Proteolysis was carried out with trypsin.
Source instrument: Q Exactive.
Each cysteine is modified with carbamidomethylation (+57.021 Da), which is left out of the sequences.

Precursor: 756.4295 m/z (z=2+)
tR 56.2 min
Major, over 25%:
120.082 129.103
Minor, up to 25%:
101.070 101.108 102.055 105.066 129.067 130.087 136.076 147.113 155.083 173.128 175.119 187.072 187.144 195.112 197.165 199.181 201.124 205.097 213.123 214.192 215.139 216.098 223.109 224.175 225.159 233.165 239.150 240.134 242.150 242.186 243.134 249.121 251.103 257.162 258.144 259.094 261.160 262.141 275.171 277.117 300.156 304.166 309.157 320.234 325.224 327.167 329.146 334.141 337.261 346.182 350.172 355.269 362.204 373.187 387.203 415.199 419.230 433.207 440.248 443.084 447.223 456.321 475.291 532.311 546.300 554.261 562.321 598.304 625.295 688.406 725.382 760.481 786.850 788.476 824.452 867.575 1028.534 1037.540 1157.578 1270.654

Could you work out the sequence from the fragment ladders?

Given a precursor m/z of 756.4295 and a charge of 2+, the neutral mass equals 1510.844 Da.

The y-ion series, read from the C-terminus, with a start of 19.018 (water plus a proton):
y1 147.113: +128.095 = K
y2 275.171: +128.058 = Q
y3 362.204: +87.033 = S
y4 475.291: +113.087 = L/I
y5 562.321: +87.030 = S
y6 725.382: +163.061 = Y
y7 824.452: +99.070 = V
y9 1028.534: +204.082 = a gap, perhaps F + G
y10 1157.578: +129.044 = E
y11 1270.654: +113.076 = L/I
From: last y ion; to: whole peptide (MH+); difference: 241.20 = a gap, perhaps K + L/I

b series from the N-terminal end, starting value H+ (1.007):
b2 242.186: +241.179 = a gap, perhaps K + L/I
b3 355.269: +113.083 = L/I
b? 688.406: +333.137 = a gap, perhaps F + W

Combined: (241.179 Da)LE(204.082 Da)VYSLSQK. These steps give only the mass of each gap. L is written for L/I.

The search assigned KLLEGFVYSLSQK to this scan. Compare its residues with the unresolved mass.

Gap 241.179 -> KL (241.179)
Gap 204.082 -> GF (204.090)
Its calculated mass is 1510.840 Da, and the precursor gives 1510.844.

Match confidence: 99%
Interpreted peaks:
mz,ion
147.11,y1
275.17,y2
362.20,y3
475.29,y4
562.32,y5
725.38,y6
824.45,y7
1028.53,y9
1157.58,y10
1270.65,y11
242.19,b2
355.27,b3
688.41,b6
129.10,y1-H2O
130.09,y1-NH3
257.16,y2-H2O
258.14,y2-NH3
224.18,b2-H2O
225.16,b2-NH3
337.26,b3-H2O
101.11,a1
214.19,a2
173.13,internal SL-CO
187.07,internal EG
201.12,internal SL
205.10,internal GF
215.14,internal LE-CO
216.10,internal SQ
223.11,internal YS-CO
243.13,internal LE
251.10,internal YS
300.16,internal LEG
304.17,internal GFV
334.14,internal EGF
350.17,internal VYS
433.21,internal EGFV
447.22,internal LEGF
101.07,Q immonium
102.06,E immonium
120.08,F immonium
136.08,Y immonium